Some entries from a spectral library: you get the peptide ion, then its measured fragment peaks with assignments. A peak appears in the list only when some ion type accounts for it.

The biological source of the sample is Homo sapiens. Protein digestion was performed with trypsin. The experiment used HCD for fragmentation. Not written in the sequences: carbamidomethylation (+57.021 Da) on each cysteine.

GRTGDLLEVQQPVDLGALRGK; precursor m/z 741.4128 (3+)
101.07	254	Imm-Q
102.05	108	Imm-E
129.10	86	y1-H2O
147.11	59	y1
187.11	69	y2-NH3
228.13	125	internal VQ
257.12	138	internal QQ
312.15	102	internal PVD
421.72	36	b8^2
487.23	103	b5
513.31	63	y10^2
544.36	62	y5
599.32	59	b11^2
600.30	131	b6
601.38	219	y6
713.39	247	b7
714.47	172	y7
829.49	352	y8
842.43	722	b8
928.56	130	y9
941.51	360	b9
1025.61	999	y10
1069.56	308	b10
1153.67	202	y11
1197.62	247	b11
Reliability: almost certain

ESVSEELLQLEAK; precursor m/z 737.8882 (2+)
129.10	70	y1-H2O
147.11	428	y1
189.09	99	a2
199.07	397	b2-H2O
217.08	240	b2
218.15	489	y2
298.14	589	b3-H2O
347.19	214	y3
385.17	143	b4-H2O
460.28	476	y4
514.22	140	b5-H2O
588.34	497	y5
643.26	150	b6-H2O
701.42	857	y6
814.50	472	y7
943.56	810	y8
1072.59	447	y9
1141.61	164	y10-H2O
1159.63	999	y10
Reliability: almost certain

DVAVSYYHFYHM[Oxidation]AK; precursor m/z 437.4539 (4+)
110.07	165	Imm-H
120.08	15	Imm-F
129.10	45	y1-H2O
136.08	132	Imm-Y
143.12	501	internal VA-CO
147.11	39	y1
171.11	106	internal VA
187.11	999	a2
215.10	163	b2
218.15	50	y2
223.11	178	internal SY-CO
251.10	54	internal SY
257.14	47	internal HF-CO
273.13	15	internal YH-CO
285.10	13	internal HM[Oxidation]
285.13	51	internal HF
301.13	88	internal YH
301.18	20	y3-CH4SO
365.18	51	y3
443.22	23	y7-CH4SO^2
448.20	38	internal YHF
475.22	94	y7^2
502.24	47	y4
524.75	69	y8-CH4SO^2
551.22	49	internal SYYH
556.75	87	y8^2
601.31	42	y5-CH4SO
649.80	198	y10-CH4SO^2
650.30	205	y10-CH4SO^2 iso1
665.31	72	y5
681.80	342	y10^2
748.38	116	y6-CH4SO
812.37	140	y6
885.43	54	y7-CH4SO
949.43	64	y7
1048.49	42	y8-CH4SO
1112.48	15	y8
Reliability: almost certain

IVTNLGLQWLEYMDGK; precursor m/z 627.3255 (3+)
129.10	128	y1-H2O
136.08	281	Imm-Y
143.12	48	internal LG-CO
147.11	50	y1
159.09	999	Imm-W
171.11	60	internal LG
173.13	60	internal VT-CO
185.17	367	a2
186.12	46	y2-H2O
200.14	49	internal NL-CO
201.12	120	internal VT
204.13	234	y2
213.16	129	b2
215.14	131	internal LE-CO
216.10	139	internal TN
228.13	65	internal NL
242.15	55	internal LQ
243.13	138	internal LE
319.16	257	y3
329.18	72	internal TNL
428.26	64	b4
450.20	164	y4
576.26	81	y9-H2O^2
598.36	234	b6
613.27	338	y5
724.29	208	y6-H2O
742.31	902	y6
839.50	94	b8
855.40	505	y7
1041.48	453	y8
1152.50	83	y9-NH3
Reliability: almost certain

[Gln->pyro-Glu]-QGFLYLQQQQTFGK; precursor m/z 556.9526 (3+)
120.08	999	Imm-F
129.10	183	y1-H2O
130.09	94	y1-NH3
136.08	830	Imm-Y
147.11	174	y1
169.06	128	b2
186.12	115	y2-H2O
187.11	22	y2-NH3
204.13	729	y2
214.16	22	internal LQ-CO
233.17	165	internal FL-CO
242.15	453	internal LQ
249.16	966	internal LY-CO
257.12	291	internal QQ
261.16	97	internal FL
277.16	434	internal LY
288.13	261	a3
316.13	281	b3
345.68	63	y6-H2O^2
346.18	20	y6-NH3^2
351.20	575	y3
370.21	127	internal LQQ
385.19	103	internal QQQ
390.24	24	internal LYL
401.22	929	a4
405.21	173	internal YLQ
409.71	189	y7-H2O^2
418.72	30	y7^2
424.22	80	internal FLY
429.21	912	b4
452.25	678	y4
473.74	617	y8-H2O^2
482.75	150	y8^2
498.27	61	internal LQQQ
513.24	20	internal QQQQ
530.78	71	y9-NH3^2
533.27	91	internal YLQQ
539.29	114	y9^2
562.30	174	y5-H2O
563.29	327	y5-NH3
580.31	467	y5
592.28	297	b5
612.31	55	y10-NH3^2
620.82	62	y10^2
690.36	112	y6-H2O
691.34	406	y6-NH3
705.36	50	b6
708.37	434	y6
818.41	176	y7-H2O
819.40	567	y7-NH3
836.43	861	y7
946.47	90	y8-H2O
947.46	510	y8-NH3
964.49	403	y8
1060.54	19	y9-NH3
1077.57	144	y9
Reliability: almost certain

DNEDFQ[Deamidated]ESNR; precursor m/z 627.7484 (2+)
102.06	111	Imm-E
120.08	282	Imm-F
158.09	31	y1-NH3
175.12	200	y1
202.08	234	a2
212.07	205	b2-H2O
213.05	309	b2-NH3
216.10	30	internal NE-CO
226.08	25	internal NE-H2O
227.07	43	internal ED-H2O
230.08	924	b2
244.09	70	internal NE
245.08	71	internal ED
272.14	40	y2-NH3
277.12	65	internal FQ[Deamidated]
289.16	106	y2
331.13	42	a3
341.11	57	b3-H2O
342.09	385	b3-NH3
359.12	200	b3
359.17	46	y3-NH3
374.13	33	internal EDF-H2O
376.19	481	y3
391.18	25	y6^2
392.15	28	internal EDF
456.14	46	b4-H2O
457.12	265	b4-NH3
474.15	154	b4
487.23	90	y4-H2O
488.21	24	y4-NH3
505.24	715	y4
604.19	29	b5-NH3
616.27	154	y5-H2O
619.24	36	precursor-NH3^2
621.22	32	b5
634.28	925	y5
763.33	36	y6-H2O
764.32	39	y6-NH3
781.35	962	y6
878.37	87	y7-H2O
879.36	61	y7-NH3
896.38	999	y7
1007.41	130	y8-H2O
1025.42	550	y8
Reliability: almost certain